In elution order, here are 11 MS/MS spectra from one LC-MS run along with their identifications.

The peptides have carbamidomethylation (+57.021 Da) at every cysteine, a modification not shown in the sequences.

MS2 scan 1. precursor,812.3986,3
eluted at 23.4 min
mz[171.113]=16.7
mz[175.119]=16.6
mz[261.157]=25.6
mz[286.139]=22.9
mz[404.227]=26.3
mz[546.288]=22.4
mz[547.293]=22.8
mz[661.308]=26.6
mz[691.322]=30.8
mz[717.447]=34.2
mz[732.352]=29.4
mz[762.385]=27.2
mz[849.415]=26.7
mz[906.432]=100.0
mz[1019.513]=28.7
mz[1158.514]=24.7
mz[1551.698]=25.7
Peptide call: VADASDKTQQAETALGSATADTQR
How sure: 90%
Close rivals: n/a
Measured neutral mass: 2434.174 Da
Annotated peaks:
mz[171.113]=16.7 [b2]
mz[175.119]=16.6 [y1]
mz[261.157]=25.6 [n/a]
mz[286.139]=22.9 [b3]
mz[404.227]=26.3 [y3]
mz[546.288]=22.4 [n/a]
mz[547.293]=22.8 [n/a]
mz[661.308]=26.6 [n/a]
mz[691.322]=30.8 [n/a]
mz[717.447]=34.2 [n/a]
mz[732.352]=29.4 [n/a]
mz[762.385]=27.2 [y7]
mz[849.415]=26.7 [y8]
mz[906.432]=100.0 [y9]
mz[1019.513]=28.7 [y10]
mz[1158.514]=24.7 [n/a]
mz[1551.698]=25.7 [n/a]

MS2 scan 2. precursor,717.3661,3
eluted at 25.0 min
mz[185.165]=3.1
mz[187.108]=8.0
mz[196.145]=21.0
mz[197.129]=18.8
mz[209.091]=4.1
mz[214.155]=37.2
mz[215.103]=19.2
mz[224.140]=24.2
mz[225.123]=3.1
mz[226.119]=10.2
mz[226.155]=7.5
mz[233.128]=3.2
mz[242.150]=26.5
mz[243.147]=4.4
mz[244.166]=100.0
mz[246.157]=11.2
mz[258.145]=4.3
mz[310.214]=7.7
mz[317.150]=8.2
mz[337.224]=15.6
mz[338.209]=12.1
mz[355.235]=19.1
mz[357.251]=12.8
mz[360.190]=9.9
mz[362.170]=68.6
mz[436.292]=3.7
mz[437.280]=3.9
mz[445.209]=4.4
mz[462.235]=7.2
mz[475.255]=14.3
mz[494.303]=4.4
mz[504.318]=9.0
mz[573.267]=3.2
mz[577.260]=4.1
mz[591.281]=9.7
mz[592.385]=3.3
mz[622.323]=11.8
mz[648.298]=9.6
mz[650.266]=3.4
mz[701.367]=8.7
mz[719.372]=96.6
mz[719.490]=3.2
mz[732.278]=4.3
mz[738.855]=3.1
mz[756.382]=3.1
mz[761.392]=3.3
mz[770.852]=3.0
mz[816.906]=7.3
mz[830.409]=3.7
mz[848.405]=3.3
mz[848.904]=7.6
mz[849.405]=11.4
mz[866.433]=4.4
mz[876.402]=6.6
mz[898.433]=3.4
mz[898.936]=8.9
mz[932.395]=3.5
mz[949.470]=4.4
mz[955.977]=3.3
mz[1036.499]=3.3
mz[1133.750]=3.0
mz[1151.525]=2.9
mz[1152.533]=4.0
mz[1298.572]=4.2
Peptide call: QLIVGVNKM[Oxidation]DSTEPPYSQK
How sure: 99%
Close rivals: n/a
Measured neutral mass: 2149.076 Da
Annotated peaks:
mz[185.165]=3.1 [n/a]
mz[187.108]=8.0 [n/a]
mz[196.145]=21.0 [n/a]
mz[197.129]=18.8 [n/a]
mz[209.091]=4.1 [n/a]
mz[214.155]=37.2 [a2]
mz[215.103]=19.2 [n/a]
mz[224.140]=24.2 [b2-H2O]
mz[225.123]=3.1 [b2-NH3]
mz[226.119]=10.2 [n/a]
mz[226.155]=7.5 [n/a]
mz[233.128]=3.2 [n/a]
mz[242.150]=26.5 [b2]
mz[243.147]=4.4 [int(NK)]
mz[244.166]=100.0 [n/a]
mz[246.157]=11.2 [n/a]
mz[258.145]=4.3 [y2-NH3]
mz[310.214]=7.7 [n/a]
mz[317.150]=8.2 [n/a]
mz[337.224]=15.6 [b3-H2O]
mz[338.209]=12.1 [b3-NH3]
mz[355.235]=19.1 [b3]
mz[357.251]=12.8 [n/a]
mz[360.190]=9.9 [y6++]
mz[362.170]=68.6 [n/a]
mz[436.292]=3.7 [b4-H2O]
mz[437.280]=3.9 [b4-NH3]
mz[445.209]=4.4 [int(PPYS)]
mz[462.235]=7.2 [n/a]
mz[475.255]=14.3 [n/a]
mz[494.303]=4.4 [b5-NH3]
mz[504.318]=9.0 [n/a]
mz[573.267]=3.2 [int(PPYSQ)]
mz[577.260]=4.1 [n/a]
mz[591.281]=9.7 [n/a]
mz[592.385]=3.3 [b6-H2O]
mz[622.323]=11.8 [y5]
mz[648.298]=9.6 [n/a]
mz[650.266]=3.4 [n/a]
mz[701.367]=8.7 [y6-H2O]
mz[719.372]=96.6 [y6]
mz[719.490]=3.2 [n/a]
mz[732.278]=4.3 [n/a]
mz[738.855]=3.1 [y13-CH4SO++]
mz[756.382]=3.1 [b14-NH3++]
mz[761.392]=3.3 [n/a]
mz[770.852]=3.0 [y13++]
mz[816.906]=7.3 [n/a]
mz[830.409]=3.7 [y7-H2O]
mz[848.405]=3.3 [y7]
mz[848.904]=7.6 [y15++]
mz[849.405]=11.4 [y15++ 13C]
mz[866.433]=4.4 [y16-CH4SO++]
mz[876.402]=6.6 [n/a]
mz[898.433]=3.4 [y16++]
mz[898.936]=8.9 [n/a]
mz[932.395]=3.5 [n/a]
mz[949.470]=4.4 [y8]
mz[955.977]=3.3 [n/a]
mz[1036.499]=3.3 [y9]
mz[1133.750]=3.0 [n/a]
mz[1151.525]=2.9 [y10]
mz[1152.533]=4.0 [y10 13C]
mz[1298.572]=4.2 [y11]

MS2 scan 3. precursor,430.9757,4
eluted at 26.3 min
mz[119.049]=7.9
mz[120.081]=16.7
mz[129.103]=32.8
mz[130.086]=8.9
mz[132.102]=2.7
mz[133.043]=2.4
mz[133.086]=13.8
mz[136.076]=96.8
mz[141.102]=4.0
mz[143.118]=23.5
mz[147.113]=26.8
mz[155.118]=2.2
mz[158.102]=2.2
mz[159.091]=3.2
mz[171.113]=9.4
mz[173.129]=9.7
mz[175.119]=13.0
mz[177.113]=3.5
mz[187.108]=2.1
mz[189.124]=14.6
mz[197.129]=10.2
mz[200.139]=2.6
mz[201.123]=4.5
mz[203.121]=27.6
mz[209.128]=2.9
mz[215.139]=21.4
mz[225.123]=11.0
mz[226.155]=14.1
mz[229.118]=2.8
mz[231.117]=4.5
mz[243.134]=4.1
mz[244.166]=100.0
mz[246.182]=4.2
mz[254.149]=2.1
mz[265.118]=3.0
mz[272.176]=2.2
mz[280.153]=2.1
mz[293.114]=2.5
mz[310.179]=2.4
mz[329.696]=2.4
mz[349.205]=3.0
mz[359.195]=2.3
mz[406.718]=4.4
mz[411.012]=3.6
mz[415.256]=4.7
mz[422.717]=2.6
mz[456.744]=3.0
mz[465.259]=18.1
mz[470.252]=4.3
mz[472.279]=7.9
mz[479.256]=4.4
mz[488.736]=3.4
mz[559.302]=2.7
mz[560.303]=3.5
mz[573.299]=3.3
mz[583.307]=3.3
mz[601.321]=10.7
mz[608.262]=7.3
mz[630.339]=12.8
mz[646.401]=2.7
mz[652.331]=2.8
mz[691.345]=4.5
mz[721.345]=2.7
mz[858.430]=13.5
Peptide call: ERKESLDVYELDPK
How sure: 99%
Close rivals: n/a
Measured neutral mass: 1719.874 Da
Annotated peaks:
mz[119.049]=7.9 [n/a]
mz[120.081]=16.7 [n/a]
mz[129.103]=32.8 [y1-H2O]
mz[130.086]=8.9 [y1-NH3]
mz[132.102]=2.7 [n/a]
mz[133.043]=2.4 [n/a]
mz[133.086]=13.8 [n/a]
mz[136.076]=96.8 [immonium Y]
mz[141.102]=4.0 [n/a]
mz[143.118]=23.5 [n/a]
mz[147.113]=26.8 [y1]
mz[155.118]=2.2 [n/a]
mz[158.102]=2.2 [n/a]
mz[159.091]=3.2 [n/a]
mz[171.113]=9.4 [n/a]
mz[173.129]=9.7 [int(SL-CO)]
mz[175.119]=13.0 [n/a]
mz[177.113]=3.5 [n/a]
mz[187.108]=2.1 [n/a]
mz[189.124]=14.6 [n/a]
mz[197.129]=10.2 [n/a]
mz[200.139]=2.6 [n/a]
mz[201.123]=4.5 [int(SL)]
mz[203.121]=27.6 [n/a]
mz[209.128]=2.9 [n/a]
mz[215.139]=21.4 [int(EL-CO)]
mz[225.123]=11.0 [int(EL-H2O)]
mz[226.155]=14.1 [y2-H2O]
mz[229.118]=2.8 [int(LD)]
mz[231.117]=4.5 [n/a]
mz[243.134]=4.1 [int(EL)]
mz[244.166]=100.0 [y2]
mz[246.182]=4.2 [n/a]
mz[254.149]=2.1 [n/a]
mz[265.118]=3.0 [int(YE-CO)]
mz[272.176]=2.2 [n/a]
mz[280.153]=2.1 [n/a]
mz[293.114]=2.5 [int(YE)]
mz[310.179]=2.4 [n/a]
mz[329.696]=2.4 [n/a]
mz[349.205]=3.0 [n/a]
mz[359.195]=2.3 [y3]
mz[406.718]=4.4 [n/a]
mz[411.012]=3.6 [n/a]
mz[415.256]=4.7 [n/a]
mz[422.717]=2.6 [n/a]
mz[456.744]=3.0 [n/a]
mz[465.259]=18.1 [n/a]
mz[470.252]=4.3 [b8-H2O++]
mz[472.279]=7.9 [y4]
mz[479.256]=4.4 [b8++]
mz[488.736]=3.4 [n/a]
mz[559.302]=2.7 [n/a]
mz[560.303]=3.5 [n/a]
mz[573.299]=3.3 [n/a]
mz[583.307]=3.3 [y5-H2O]
mz[601.321]=10.7 [y5]
mz[608.262]=7.3 [n/a]
mz[630.339]=12.8 [n/a]
mz[646.401]=2.7 [n/a]
mz[652.331]=2.8 [n/a]
mz[691.345]=4.5 [n/a]
mz[721.345]=2.7 [n/a]
mz[858.430]=13.5 [b7]

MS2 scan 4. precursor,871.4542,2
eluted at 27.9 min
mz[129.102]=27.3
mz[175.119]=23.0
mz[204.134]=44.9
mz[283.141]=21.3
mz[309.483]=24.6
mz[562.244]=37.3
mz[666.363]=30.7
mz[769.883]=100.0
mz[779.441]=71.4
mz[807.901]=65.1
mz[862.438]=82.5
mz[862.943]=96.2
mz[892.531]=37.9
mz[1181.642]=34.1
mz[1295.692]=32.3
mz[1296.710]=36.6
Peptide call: [Gln->pyro-Glu]-QGIREVILCKDQDGK
How sure: 90%
Close rivals: n/a
Measured neutral mass: 1740.894 Da
Annotated peaks:
mz[129.102]=27.3 [y1-H2O]
mz[175.119]=23.0 [n/a]
mz[204.134]=44.9 [y2]
mz[283.141]=21.3 [n/a]
mz[309.483]=24.6 [n/a]
mz[562.244]=37.3 [y5]
mz[666.363]=30.7 [b6]
mz[769.883]=100.0 [b13++]
mz[779.441]=71.4 [b7]
mz[807.901]=65.1 [n/a]
mz[862.438]=82.5 [precursor-H2O++]
mz[862.943]=96.2 [precursor-NH3++]
mz[892.531]=37.9 [b8]
mz[1181.642]=34.1 [n/a]
mz[1295.692]=32.3 [b11]
mz[1296.710]=36.6 [n/a]

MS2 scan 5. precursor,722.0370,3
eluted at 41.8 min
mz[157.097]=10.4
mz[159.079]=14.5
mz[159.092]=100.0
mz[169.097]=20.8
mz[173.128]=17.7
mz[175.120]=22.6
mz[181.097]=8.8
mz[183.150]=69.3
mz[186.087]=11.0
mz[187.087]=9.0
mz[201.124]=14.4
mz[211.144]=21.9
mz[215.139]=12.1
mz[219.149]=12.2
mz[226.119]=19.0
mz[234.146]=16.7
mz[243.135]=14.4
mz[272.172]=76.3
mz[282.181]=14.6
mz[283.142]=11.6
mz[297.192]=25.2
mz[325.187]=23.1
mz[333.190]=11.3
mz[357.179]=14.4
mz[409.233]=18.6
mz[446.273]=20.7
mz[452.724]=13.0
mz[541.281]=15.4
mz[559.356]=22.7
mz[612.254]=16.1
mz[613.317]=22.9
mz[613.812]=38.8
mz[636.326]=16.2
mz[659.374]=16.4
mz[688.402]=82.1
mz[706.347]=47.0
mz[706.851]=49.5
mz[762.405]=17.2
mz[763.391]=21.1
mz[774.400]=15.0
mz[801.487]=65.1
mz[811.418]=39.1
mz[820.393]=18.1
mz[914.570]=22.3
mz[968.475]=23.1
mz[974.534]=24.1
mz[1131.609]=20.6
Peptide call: RAM[Oxidation]KGAGTDEGCLIEILASR
How sure: 90%
Close rivals: n/a
Measured neutral mass: 2163.089 Da
Annotated peaks:
mz[157.097]=10.4 [n/a]
mz[159.079]=14.5 [n/a]
mz[159.092]=100.0 [n/a]
mz[169.097]=20.8 [n/a]
mz[173.128]=17.7 [n/a]
mz[175.120]=22.6 [y1]
mz[181.097]=8.8 [n/a]
mz[183.150]=69.3 [n/a]
mz[186.087]=11.0 [int(GAG)]
mz[187.087]=9.0 [n/a]
mz[201.124]=14.4 [n/a]
mz[211.144]=21.9 [n/a]
mz[215.139]=12.1 [n/a]
mz[219.149]=12.2 [n/a]
mz[226.119]=19.0 [n/a]
mz[234.146]=16.7 [n/a]
mz[243.135]=14.4 [b4-H2O++]
mz[272.172]=76.3 [n/a]
mz[282.181]=14.6 [n/a]
mz[283.142]=11.6 [n/a]
mz[297.192]=25.2 [n/a]
mz[325.187]=23.1 [n/a]
mz[333.190]=11.3 [y3]
mz[357.179]=14.4 [n/a]
mz[409.233]=18.6 [n/a]
mz[446.273]=20.7 [y4]
mz[452.724]=13.0 [b9++]
mz[541.281]=15.4 [n/a]
mz[559.356]=22.7 [y5]
mz[612.254]=16.1 [n/a]
mz[613.317]=22.9 [n/a]
mz[613.812]=38.8 [n/a]
mz[636.326]=16.2 [n/a]
mz[659.374]=16.4 [n/a]
mz[688.402]=82.1 [y6]
mz[706.347]=47.0 [n/a]
mz[706.851]=49.5 [n/a]
mz[762.405]=17.2 [n/a]
mz[763.391]=21.1 [n/a]
mz[774.400]=15.0 [n/a]
mz[801.487]=65.1 [y7]
mz[811.418]=39.1 [n/a]
mz[820.393]=18.1 [n/a]
mz[914.570]=22.3 [y8]
mz[968.475]=23.1 [n/a]
mz[974.534]=24.1 [n/a]
mz[1131.609]=20.6 [y10]

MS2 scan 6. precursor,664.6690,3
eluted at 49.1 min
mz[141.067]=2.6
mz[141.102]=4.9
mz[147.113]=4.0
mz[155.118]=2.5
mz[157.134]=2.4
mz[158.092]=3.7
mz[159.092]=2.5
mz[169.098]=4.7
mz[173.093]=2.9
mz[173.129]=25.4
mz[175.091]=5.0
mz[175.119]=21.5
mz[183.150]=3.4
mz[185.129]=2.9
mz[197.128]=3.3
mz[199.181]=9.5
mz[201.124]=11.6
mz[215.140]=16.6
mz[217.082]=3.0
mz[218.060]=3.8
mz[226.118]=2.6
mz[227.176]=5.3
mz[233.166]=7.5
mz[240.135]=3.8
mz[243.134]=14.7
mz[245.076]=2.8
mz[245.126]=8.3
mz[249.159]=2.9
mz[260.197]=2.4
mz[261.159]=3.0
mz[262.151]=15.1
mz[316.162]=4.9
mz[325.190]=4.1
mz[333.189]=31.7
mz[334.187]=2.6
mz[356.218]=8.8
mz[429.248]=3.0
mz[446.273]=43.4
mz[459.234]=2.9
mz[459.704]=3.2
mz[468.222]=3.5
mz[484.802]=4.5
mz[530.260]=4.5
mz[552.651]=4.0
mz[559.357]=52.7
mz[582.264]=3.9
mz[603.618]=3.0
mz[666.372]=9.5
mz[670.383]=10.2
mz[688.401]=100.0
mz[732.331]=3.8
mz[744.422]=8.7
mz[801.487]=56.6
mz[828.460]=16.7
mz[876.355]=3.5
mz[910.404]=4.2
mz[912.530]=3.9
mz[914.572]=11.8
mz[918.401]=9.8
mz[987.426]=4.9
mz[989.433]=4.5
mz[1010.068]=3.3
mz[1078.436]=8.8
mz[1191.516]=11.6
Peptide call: AMKGAGTDEGCLIEILASR
How sure: 99%
Close rivals: n/a
Measured neutral mass: 1990.985 Da
Annotated peaks:
mz[141.067]=2.6 [n/a]
mz[141.102]=4.9 [n/a]
mz[147.113]=4.0 [n/a]
mz[155.118]=2.5 [n/a]
mz[157.134]=2.4 [int(LA-CO)]
mz[158.092]=3.7 [y1-NH3]
mz[159.092]=2.5 [n/a]
mz[169.098]=4.7 [n/a]
mz[173.093]=2.9 [n/a]
mz[173.129]=25.4 [n/a]
mz[175.091]=5.0 [a2]
mz[175.119]=21.5 [y1]
mz[183.150]=3.4 [n/a]
mz[185.129]=2.9 [int(LA)]
mz[197.128]=3.3 [n/a]
mz[199.181]=9.5 [int(LI-CO)]
mz[201.124]=11.6 [n/a]
mz[215.140]=16.6 [int(IE-CO)]
mz[217.082]=3.0 [int(TD)]
mz[218.060]=3.8 [int(GC)]
mz[226.118]=2.6 [n/a]
mz[227.176]=5.3 [int(LI)]
mz[233.166]=7.5 [n/a]
mz[240.135]=3.8 [n/a]
mz[243.134]=14.7 [int(IE)]
mz[245.076]=2.8 [int(DE)]
mz[245.126]=8.3 [y2-NH3]
mz[249.159]=2.9 [n/a]
mz[260.197]=2.4 [n/a]
mz[261.159]=3.0 [n/a]
mz[262.151]=15.1 [y2]
mz[316.162]=4.9 [y3-NH3]
mz[325.190]=4.1 [n/a]
mz[333.189]=31.7 [y3]
mz[334.187]=2.6 [n/a]
mz[356.218]=8.8 [int(LIE)]
mz[429.248]=3.0 [y4-NH3]
mz[446.273]=43.4 [y4]
mz[459.234]=2.9 [n/a]
mz[459.704]=3.2 [b10++]
mz[468.222]=3.5 [n/a]
mz[484.802]=4.5 [n/a]
mz[530.260]=4.5 [n/a]
mz[552.651]=4.0 [n/a]
mz[559.357]=52.7 [y5]
mz[582.264]=3.9 [n/a]
mz[603.618]=3.0 [n/a]
mz[666.372]=9.5 [n/a]
mz[670.383]=10.2 [y6-H2O]
mz[688.401]=100.0 [y6]
mz[732.331]=3.8 [b8]
mz[744.422]=8.7 [n/a]
mz[801.487]=56.6 [y7]
mz[828.460]=16.7 [n/a]
mz[876.355]=3.5 [n/a]
mz[910.404]=4.2 [n/a]
mz[912.530]=3.9 [n/a]
mz[914.572]=11.8 [y8]
mz[918.401]=9.8 [b10]
mz[987.426]=4.9 [n/a]
mz[989.433]=4.5 [n/a]
mz[1010.068]=3.3 [n/a]
mz[1078.436]=8.8 [b11]
mz[1191.516]=11.6 [b12]

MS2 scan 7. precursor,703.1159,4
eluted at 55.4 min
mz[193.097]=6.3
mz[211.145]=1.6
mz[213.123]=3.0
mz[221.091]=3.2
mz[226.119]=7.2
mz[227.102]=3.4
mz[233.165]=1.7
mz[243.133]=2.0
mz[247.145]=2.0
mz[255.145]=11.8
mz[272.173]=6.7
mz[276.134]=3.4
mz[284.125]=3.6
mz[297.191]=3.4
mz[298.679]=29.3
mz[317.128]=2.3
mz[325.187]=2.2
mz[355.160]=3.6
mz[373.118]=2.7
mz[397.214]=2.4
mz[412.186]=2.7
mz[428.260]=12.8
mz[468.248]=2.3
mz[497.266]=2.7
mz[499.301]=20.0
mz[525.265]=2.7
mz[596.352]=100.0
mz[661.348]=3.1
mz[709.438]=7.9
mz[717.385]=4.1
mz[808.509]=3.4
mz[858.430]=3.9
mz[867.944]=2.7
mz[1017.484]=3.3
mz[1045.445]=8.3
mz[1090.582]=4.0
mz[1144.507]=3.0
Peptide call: GYLGPEQLPDCLKGCDVVVIPAGVPR
How sure: 90%
Close rivals: n/a
Measured neutral mass: 2808.434 Da
Annotated peaks:
mz[193.097]=6.3 [a2]
mz[211.145]=1.6 [int(LP)]
mz[213.123]=3.0 [n/a]
mz[221.091]=3.2 [b2]
mz[226.119]=7.2 [int(PAG)]
mz[227.102]=3.4 [int(PE)]
mz[233.165]=1.7 [n/a]
mz[243.133]=2.0 [n/a]
mz[247.145]=2.0 [n/a]
mz[255.145]=11.8 [y2-NH3]
mz[272.173]=6.7 [y2]
mz[276.134]=3.4 [n/a]
mz[284.125]=3.6 [int(GPE)]
mz[297.191]=3.4 [n/a]
mz[298.679]=29.3 [y6++]
mz[317.128]=2.3 [n/a]
mz[325.187]=2.2 [int(PAGV)]
mz[355.160]=3.6 [int(PEQ)]
mz[373.118]=2.7 [int(PDC)]
mz[397.214]=2.4 [n/a]
mz[412.186]=2.7 [int(GPEQ)]
mz[428.260]=12.8 [y4]
mz[468.248]=2.3 [int(PEQL)]
mz[497.266]=2.7 [n/a]
mz[499.301]=20.0 [y5]
mz[525.265]=2.7 [n/a]
mz[596.352]=100.0 [y6]
mz[661.348]=3.1 [y13-NH3++]
mz[709.438]=7.9 [y7]
mz[717.385]=4.1 [n/a]
mz[808.509]=3.4 [y8]
mz[858.430]=3.9 [b8]
mz[867.944]=2.7 [n/a]
mz[1017.484]=3.3 [n/a]
mz[1045.445]=8.3 [n/a]
mz[1090.582]=4.0 [n/a]
mz[1144.507]=3.0 [n/a]

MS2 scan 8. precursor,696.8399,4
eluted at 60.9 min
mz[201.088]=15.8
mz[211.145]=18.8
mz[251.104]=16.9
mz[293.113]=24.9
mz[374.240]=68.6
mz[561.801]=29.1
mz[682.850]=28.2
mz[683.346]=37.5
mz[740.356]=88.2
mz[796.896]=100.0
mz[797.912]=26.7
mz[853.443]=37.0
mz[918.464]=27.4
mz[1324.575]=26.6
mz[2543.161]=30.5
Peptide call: AEDGSVIDYELIDQDARELYDAGVK
How sure: 90%
Close rivals: n/a
Measured neutral mass: 2783.330 Da
Annotated peaks:
mz[201.088]=15.8 [b2]
mz[211.145]=18.8 [n/a]
mz[251.104]=16.9 [n/a]
mz[293.113]=24.9 [int(YE)]
mz[374.240]=68.6 [y4]
mz[561.801]=29.1 [n/a]
mz[682.850]=28.2 [y12++]
mz[683.346]=37.5 [y12++ 13C]
mz[740.356]=88.2 [y13++]
mz[796.896]=100.0 [y14++]
mz[797.912]=26.7 [n/a]
mz[853.443]=37.0 [y15++]
mz[918.464]=27.4 [n/a]
mz[1324.575]=26.6 [n/a]
mz[2543.161]=30.5 [n/a]

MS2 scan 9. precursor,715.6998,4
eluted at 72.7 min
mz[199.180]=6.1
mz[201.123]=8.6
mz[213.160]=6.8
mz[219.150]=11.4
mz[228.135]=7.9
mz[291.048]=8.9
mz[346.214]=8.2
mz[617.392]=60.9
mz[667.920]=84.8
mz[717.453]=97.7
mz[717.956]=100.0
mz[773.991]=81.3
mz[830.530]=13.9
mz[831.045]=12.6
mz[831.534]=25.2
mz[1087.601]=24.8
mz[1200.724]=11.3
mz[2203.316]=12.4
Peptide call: VVFLKQLDSGLLLVTGPLVINRVPLR
How sure: 90%
Close rivals: n/a
Measured neutral mass: 2858.770 Da
Annotated peaks:
mz[199.180]=6.1 [n/a]
mz[201.123]=8.6 [int(VT)]
mz[213.160]=6.8 [int(LV)]
mz[219.150]=11.4 [n/a]
mz[228.135]=7.9 [int(IN)]
mz[291.048]=8.9 [n/a]
mz[346.214]=8.2 [b3]
mz[617.392]=60.9 [y11++]
mz[667.920]=84.8 [y12++]
mz[717.453]=97.7 [y13++]
mz[717.956]=100.0 [y13++ 13C]
mz[773.991]=81.3 [y14++]
mz[830.530]=13.9 [y15++]
mz[831.045]=12.6 [n/a]
mz[831.534]=25.2 [n/a]
mz[1087.601]=24.8 [b10]
mz[1200.724]=11.3 [n/a]
mz[2203.316]=12.4 [b21-NH3]

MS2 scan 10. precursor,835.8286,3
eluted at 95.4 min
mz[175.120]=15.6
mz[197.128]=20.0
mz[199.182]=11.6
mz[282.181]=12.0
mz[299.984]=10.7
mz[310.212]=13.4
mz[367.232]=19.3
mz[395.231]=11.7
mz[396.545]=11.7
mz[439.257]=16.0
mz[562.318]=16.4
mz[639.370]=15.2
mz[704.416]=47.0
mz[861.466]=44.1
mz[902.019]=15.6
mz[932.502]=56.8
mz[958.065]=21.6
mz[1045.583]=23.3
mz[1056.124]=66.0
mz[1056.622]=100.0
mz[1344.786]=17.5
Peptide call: [Gln->pyro-Glu]-QGLLPVLESLKVSILAAIDEASKK
How sure: 90%
Close rivals: n/a
Measured neutral mass: 2504.464 Da
Annotated peaks:
mz[175.120]=15.6 [n/a]
mz[197.128]=20.0 [int(PV)]
mz[199.182]=11.6 [n/a]
mz[282.181]=12.0 [n/a]
mz[299.984]=10.7 [n/a]
mz[310.212]=13.4 [int(LPV)]
mz[367.232]=19.3 [a4]
mz[395.231]=11.7 [b4]
mz[396.545]=11.7 [n/a]
mz[439.257]=16.0 [int(PVLE)]
mz[562.318]=16.4 [y5]
mz[639.370]=15.2 [int(PVLESL)]
mz[704.416]=47.0 [n/a]
mz[861.466]=44.1 [y8]
mz[902.019]=15.6 [n/a]
mz[932.502]=56.8 [y9]
mz[958.065]=21.6 [y18++]
mz[1045.583]=23.3 [y10]
mz[1056.124]=66.0 [y20++]
mz[1056.622]=100.0 [y20++ 13C]
mz[1344.786]=17.5 [y13]

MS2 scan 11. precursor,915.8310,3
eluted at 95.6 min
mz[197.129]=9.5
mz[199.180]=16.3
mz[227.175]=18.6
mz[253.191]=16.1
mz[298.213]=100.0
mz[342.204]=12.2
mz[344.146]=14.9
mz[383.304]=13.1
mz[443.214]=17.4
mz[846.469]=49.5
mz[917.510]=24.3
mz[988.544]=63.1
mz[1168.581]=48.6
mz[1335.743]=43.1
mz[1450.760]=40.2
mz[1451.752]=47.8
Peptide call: IAIIVDDIIDDVDSFLAAAETLKER
How sure: 90%
Close rivals: n/a
Measured neutral mass: 2744.471 Da
Annotated peaks:
mz[197.129]=9.5 [n/a]
mz[199.180]=16.3 [int(II-CO)]
mz[227.175]=18.6 [int(II)]
mz[253.191]=16.1 [n/a]
mz[298.213]=100.0 [b3]
mz[342.204]=12.2 [int(DII)]
mz[344.146]=14.9 [int(DDI)]
mz[383.304]=13.1 [n/a]
mz[443.214]=17.4 [int(IVDD)]
mz[846.469]=49.5 [y7]
mz[917.510]=24.3 [y8]
mz[988.544]=63.1 [y9]
mz[1168.581]=48.6 [n/a]
mz[1335.743]=43.1 [y12]
mz[1450.760]=40.2 [y13]
mz[1451.752]=47.8 [y13 13C]

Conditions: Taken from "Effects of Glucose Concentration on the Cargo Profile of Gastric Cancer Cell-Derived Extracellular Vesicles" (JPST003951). Sample: Mus musculus. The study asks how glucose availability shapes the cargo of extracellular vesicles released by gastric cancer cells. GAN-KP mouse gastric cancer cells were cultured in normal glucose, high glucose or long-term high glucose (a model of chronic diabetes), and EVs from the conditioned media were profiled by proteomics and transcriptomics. Recorded for this sample: strain: GAN-KP gastric cancer cells; material: extracellular vesicles from conditioned medium. The peptides result from digestion with trypsin. Run on Q Exactive.